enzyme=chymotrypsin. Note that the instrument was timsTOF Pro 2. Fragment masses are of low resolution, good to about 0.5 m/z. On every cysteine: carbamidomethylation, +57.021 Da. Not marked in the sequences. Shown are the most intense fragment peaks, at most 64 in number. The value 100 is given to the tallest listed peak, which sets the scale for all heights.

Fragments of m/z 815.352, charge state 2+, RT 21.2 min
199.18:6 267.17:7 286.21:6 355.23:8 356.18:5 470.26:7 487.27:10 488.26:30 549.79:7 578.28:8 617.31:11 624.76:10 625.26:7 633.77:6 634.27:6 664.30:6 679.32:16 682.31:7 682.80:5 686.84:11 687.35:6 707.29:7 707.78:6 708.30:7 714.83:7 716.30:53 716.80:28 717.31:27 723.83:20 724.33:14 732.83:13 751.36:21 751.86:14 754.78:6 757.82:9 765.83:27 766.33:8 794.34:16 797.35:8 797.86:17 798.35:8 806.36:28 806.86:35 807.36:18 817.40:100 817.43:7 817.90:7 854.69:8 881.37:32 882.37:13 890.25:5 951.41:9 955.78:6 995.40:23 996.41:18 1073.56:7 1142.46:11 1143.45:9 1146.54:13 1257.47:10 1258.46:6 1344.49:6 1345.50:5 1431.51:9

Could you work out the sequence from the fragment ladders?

The precursor appears at m/z 815.352 with charge 2+; its neutral mass is 1628.689 Da.

y series, C-terminal end first, starting from the mass of water plus a proton (19.018):
y2 267.17: +248.15 = a gap consistent with F + T, or M(+15.99) + T
y(n) 578.28: +311.11 = an unread stretch
y(n) 679.32: +101.04 = T
y(n) 794.34: +115.02 = D
y(n) 881.37: +87.03 = S
y(n) 995.40: +114.03 = N
y(n) 1142.46: +147.06 = F
y(n) 1257.47: +115.01 = D
y(n) 1344.49: +87.02 = S
y(n) 1431.51: +87.02 = S
Remaining mass between the last y ion and MH+: 198.19 = a gap consistent with P + T, or V + V

Reading from the N-terminal end, the b series starts at a proton (1.007):
b2 199.18: +198.17 = a gap consistent with P + T, or V + V
b3 286.21: +87.03 = S
b5 488.26: +202.05 = a gap consistent with A + M, or D + S, or T + T
b(n) 951.41: +463.15 = an unread stretch

That gives <gap 198.17>SSDFNSDT<gap 311.11><gap 248.15>; these steps do not settle the rest.

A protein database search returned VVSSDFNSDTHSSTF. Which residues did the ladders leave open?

The gap of 198.17 is VV, calculated 198.137.
The gap of 311.11 is HSS, calculated 311.123.
The gap of 248.15 is TF, calculated 248.116.
Total: 1628.695 Da calculated, 1628.689 Da from the precursor.

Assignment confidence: secure, 99%
Fragment ions: b(2) at 199.18, y(2) at 267.17, b(3) at 286.21, b(4)-H2O at 355.23, b(5)-H2O at 470.26, b(5) at 488.26, y(5) at 578.28, b(6)-H2O at 617.31, y(6) at 679.32, b(13)^2 at 682.31, y(13)-H2O^2 at 707.29, y(13)^2 at 716.30, b(14)^2 at 732.83, y(14)^2 at 765.83, y(7) at 794.34, p-H2O^2 at 806.36, y(8) at 881.37, y(8)+i at 882.37, b(9) at 951.41, y(9) at 995.40, y(9)+i at 996.41, y(10) at 1142.46, y(10)+i at 1143.45, y(11) at 1257.47, y(12) at 1344.49, y(13) at 1431.51